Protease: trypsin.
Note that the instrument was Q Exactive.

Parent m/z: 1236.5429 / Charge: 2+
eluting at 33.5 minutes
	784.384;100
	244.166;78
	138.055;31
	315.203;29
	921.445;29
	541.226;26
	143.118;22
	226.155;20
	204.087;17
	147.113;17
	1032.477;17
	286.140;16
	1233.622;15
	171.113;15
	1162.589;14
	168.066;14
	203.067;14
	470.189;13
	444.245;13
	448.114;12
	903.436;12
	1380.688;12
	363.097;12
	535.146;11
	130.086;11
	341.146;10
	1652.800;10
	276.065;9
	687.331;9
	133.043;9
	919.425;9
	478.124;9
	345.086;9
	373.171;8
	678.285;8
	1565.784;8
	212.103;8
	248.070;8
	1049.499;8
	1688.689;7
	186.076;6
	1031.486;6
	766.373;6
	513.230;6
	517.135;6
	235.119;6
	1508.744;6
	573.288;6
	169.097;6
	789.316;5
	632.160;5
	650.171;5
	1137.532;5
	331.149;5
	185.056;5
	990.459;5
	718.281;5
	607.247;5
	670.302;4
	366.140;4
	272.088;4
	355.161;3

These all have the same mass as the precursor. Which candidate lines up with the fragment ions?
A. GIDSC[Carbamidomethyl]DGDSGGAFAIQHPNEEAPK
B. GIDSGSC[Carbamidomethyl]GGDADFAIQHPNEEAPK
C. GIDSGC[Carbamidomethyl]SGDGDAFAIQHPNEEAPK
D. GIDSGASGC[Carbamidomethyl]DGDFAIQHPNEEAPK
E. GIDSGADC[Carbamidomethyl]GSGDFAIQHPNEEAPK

Answer A: GIDSC[Carbamidomethyl]DGDSGGAFAIQHPNEEAPK. b and y ions matched to peaks: 19 for A, 16 for B, 16 for C, 16 for D and 16 for E.

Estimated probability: 99%
Fragment ions:
- y1-NH3+, 130.086
- immonium C(cam), 133.043
- a2+, 143.118
- y1+, 147.113
- internal AP, 169.097
- b2+, 171.113
- internal DS-H2O, 185.056
- internal DS, 203.067
- internal PN, 212.103
- y2-H2O+, 226.155
- internal HP, 235.119
- y2+, 244.166
- internal SC[Carbamidomethyl], 248.070
- internal C[Carbamidomethyl]D, 276.065
- b3+, 286.140
- y3+, 315.203
- internal PNE, 341.146
- internal DSC[Carbamidomethyl]-H2O, 345.086
- b4-H2O+, 355.161
- internal DSC[Carbamidomethyl], 363.097
- b4+, 373.171
- y4+, 444.245
- internal C[Carbamidomethyl]DGD, 448.114
- internal PNEE, 470.189
- internal DSC[Carbamidomethyl]D, 478.124
- internal PNEEA, 541.226
- y5+, 573.288
- y6-NH3+, 670.302
- y6+, 687.331
- y7-H2O+, 766.373
- y7+, 784.384
- y8-H2O+, 903.436
- y8+, 921.445
- y9-H2O+, 1031.486
- y9-NH3+, 1032.477
- y9+, 1049.499
- y10+, 1162.589
- y11+, 1233.622
- y12+, 1380.688
- y14+, 1508.744
- y15+, 1565.784
- y16+, 1652.800
- b17+, 1688.689